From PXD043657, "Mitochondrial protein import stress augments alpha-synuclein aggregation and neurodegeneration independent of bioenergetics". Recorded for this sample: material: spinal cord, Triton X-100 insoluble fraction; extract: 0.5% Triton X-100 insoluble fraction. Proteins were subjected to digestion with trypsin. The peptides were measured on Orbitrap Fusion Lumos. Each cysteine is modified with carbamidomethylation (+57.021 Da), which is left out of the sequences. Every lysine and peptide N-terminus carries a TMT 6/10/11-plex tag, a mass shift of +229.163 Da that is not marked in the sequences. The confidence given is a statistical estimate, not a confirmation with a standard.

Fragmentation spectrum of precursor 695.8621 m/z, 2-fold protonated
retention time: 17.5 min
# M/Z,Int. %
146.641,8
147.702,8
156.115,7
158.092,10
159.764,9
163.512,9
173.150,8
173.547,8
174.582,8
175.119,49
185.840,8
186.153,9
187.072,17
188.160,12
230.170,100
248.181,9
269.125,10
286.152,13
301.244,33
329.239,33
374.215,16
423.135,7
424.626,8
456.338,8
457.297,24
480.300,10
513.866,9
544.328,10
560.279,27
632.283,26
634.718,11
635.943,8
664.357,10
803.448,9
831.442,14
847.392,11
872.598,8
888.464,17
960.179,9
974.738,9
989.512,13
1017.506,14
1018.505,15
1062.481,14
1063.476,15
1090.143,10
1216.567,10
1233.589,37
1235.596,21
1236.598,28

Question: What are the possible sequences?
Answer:
#1 VQSTGEGEAQR, probability 99%

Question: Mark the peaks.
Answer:
  158.092 y1-NH3+
  175.119 y1+
  230.170 cleaved tag
  286.152 y2-NH3+
  301.244 a1+
  329.239 b1+
  374.215 y3+
  457.297 b2+
  544.328 b3+
  560.279 y5+
  803.448 a6+
  831.442 b6+
  847.392 y8+
  888.464 b7+
  989.512 a8+
  1017.506 b8+
  1018.505 b8+ M+1
  1062.481 y10+
  1063.476 y10+ M+1

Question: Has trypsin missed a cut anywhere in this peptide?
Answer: Zero missed sites.

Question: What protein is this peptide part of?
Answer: Protein FAM91A1 (Fam91a1, Q3UVG3), residues 427 to 437.

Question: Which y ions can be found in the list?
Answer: y1, y3, y5, y8 and y10.